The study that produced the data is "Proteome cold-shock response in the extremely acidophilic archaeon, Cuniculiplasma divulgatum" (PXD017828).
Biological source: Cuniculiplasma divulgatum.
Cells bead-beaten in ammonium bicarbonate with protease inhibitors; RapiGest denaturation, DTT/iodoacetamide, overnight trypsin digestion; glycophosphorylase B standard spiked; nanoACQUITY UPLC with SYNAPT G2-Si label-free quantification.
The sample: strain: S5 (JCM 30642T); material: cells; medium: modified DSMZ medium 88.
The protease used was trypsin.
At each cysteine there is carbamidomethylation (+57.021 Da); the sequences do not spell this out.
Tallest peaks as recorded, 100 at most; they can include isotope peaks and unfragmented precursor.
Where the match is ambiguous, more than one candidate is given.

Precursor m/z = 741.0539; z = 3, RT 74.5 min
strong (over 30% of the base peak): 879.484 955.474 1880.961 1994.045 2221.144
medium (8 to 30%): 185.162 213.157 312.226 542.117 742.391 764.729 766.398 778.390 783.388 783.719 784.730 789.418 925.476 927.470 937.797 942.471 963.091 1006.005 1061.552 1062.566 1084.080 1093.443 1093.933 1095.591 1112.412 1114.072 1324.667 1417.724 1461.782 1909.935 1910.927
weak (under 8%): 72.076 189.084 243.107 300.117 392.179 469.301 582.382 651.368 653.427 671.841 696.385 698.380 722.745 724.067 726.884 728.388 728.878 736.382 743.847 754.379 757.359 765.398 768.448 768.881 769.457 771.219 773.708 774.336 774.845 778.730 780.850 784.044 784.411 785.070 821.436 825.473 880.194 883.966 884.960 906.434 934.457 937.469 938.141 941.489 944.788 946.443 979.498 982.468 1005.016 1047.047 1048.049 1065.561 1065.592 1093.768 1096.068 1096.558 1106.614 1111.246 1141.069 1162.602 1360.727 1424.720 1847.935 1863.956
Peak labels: 651.368 (y5); 766.398 (y6 +D); 879.484 (y7 +I); 1065.592 (y9 +SV); 1424.720 (y12 +ETE); 1909.935 (y17); 955.474 (y17²⁺); 1005.016 (y18²⁺ +V); 1061.552 (y19²⁺ +I); 213.157 (b2 +VI); 312.226 (b3 +V); 698.380 (b7); 1324.667 (b13-H2O); 185.162 (a2); 2221.144 (precursor); 1910.927 (y17+i)
Sequence: VIVPSDSVETESVIDYLVEK, 90%
Modified residues: none; Chemical formula: C99H161N21O36; Precursor error: -0.6 ppm; Explained intensity: 33%; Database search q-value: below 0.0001; Neutral mass: 2220.140 Da; Order not shown by the fragments: P4-S7, E9-E11, S12-V13, Y16-K20